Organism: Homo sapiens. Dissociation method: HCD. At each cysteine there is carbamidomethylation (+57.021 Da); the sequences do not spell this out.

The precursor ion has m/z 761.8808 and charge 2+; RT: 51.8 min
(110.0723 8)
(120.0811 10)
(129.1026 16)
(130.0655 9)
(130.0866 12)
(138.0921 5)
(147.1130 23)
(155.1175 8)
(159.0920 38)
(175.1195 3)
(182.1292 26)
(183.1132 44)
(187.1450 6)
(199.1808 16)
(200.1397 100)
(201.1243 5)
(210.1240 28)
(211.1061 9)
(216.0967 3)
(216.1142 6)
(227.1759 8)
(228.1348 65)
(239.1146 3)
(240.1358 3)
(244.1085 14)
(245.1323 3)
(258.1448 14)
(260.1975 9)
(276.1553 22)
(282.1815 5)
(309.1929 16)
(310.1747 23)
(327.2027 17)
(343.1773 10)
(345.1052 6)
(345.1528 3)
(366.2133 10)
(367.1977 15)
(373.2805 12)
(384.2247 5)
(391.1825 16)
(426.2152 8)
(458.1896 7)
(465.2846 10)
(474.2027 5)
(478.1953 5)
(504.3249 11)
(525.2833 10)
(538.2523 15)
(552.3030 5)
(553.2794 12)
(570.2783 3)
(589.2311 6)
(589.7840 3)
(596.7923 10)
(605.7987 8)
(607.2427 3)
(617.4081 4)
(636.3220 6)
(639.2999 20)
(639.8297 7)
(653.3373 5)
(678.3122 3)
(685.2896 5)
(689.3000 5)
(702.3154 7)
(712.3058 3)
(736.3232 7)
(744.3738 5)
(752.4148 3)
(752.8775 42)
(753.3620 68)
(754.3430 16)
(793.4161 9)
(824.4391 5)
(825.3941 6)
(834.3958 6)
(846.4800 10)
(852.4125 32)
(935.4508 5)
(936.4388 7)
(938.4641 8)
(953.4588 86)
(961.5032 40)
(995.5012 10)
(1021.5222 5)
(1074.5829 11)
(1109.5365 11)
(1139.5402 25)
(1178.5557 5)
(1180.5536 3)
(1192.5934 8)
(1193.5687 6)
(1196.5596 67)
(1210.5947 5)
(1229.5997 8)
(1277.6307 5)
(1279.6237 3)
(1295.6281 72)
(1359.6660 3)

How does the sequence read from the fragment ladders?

With a charge of 2+, the precursor at m/z 761.8808 amounts to 1521.747 Da as a neutral molecule.

y ions, from the C-terminus, starting at water plus a proton (19.018):
y1 147.1130: +128.0952 = K
y2 276.1553: +129.0423 = E
y3 391.1825: +115.0272 = D
y4 538.2523: +147.0698 = F
y5 639.2999: +101.0476 = T
y7 852.4125: +213.1126 = a gap consistent with G + R, or N + V
y8 953.4588: +101.0463 = T
y9 1139.5402: +186.0814 = W
y10 1196.5596: +57.0194 = G
y11 1295.6281: +99.0685 = V
From the last y ion up to MH+: 227.13 = a gap consistent with A + R, or L/I + N, or Q + V

b ladder, read from the N-terminal end, beginning with a proton (1.007):
b2 228.1348: +227.1275 = a gap consistent with A + R, or L/I + N, or Q + V
b3 327.2027: +99.0679 = V
b4 384.2247: +57.0220 = G

Together the steps give <227.1275>VGWT<213.1126>TFDEK, with each open stretch written as its mass.

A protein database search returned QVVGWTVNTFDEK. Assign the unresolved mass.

QV accounts for the 227.1275 gap (calc. 227.127).
VN accounts for the 213.1126 gap (calc. 213.111).
Total: 1521.746 Da calculated, 1521.747 Da from the precursor.

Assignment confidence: almost certain
Peak identities:
147.1130 y1
276.1553 y2
391.1825 y3
538.2523 y4
639.2999 y5
852.4125 y7
953.4588 y8
1139.5402 y9
570.2783 y9^2
1196.5596 y10
1295.6281 y11
228.1348 b2
327.2027 b3
384.2247 b4
129.1026 y1-18
130.0866 y1-17
258.1448 y2-18
736.3232 y6-17
834.3958 y7-18
935.4508 y8-18
936.4388 y8-17
1178.5557 y10-18
589.7840 y10-18^2
210.1240 b2-18
211.1061 b2-17
309.1929 b3-18
310.1747 b3-17
366.2133 b4-18
367.1977 b4-17
553.2794 b5-17
653.3373 b6-18
752.4148 b7-18
1229.5997 b11-18
200.1397 a2
752.8775 parent-18^2
753.3620 parent-17^2
183.1132 internal TV-18
201.1243 internal TV
216.0967 internal NT
216.1142 internal GW-28
244.1085 internal GW
343.1773 internal VGW
478.1953 internal NTFD
120.0811 immonium F
159.0920 immonium W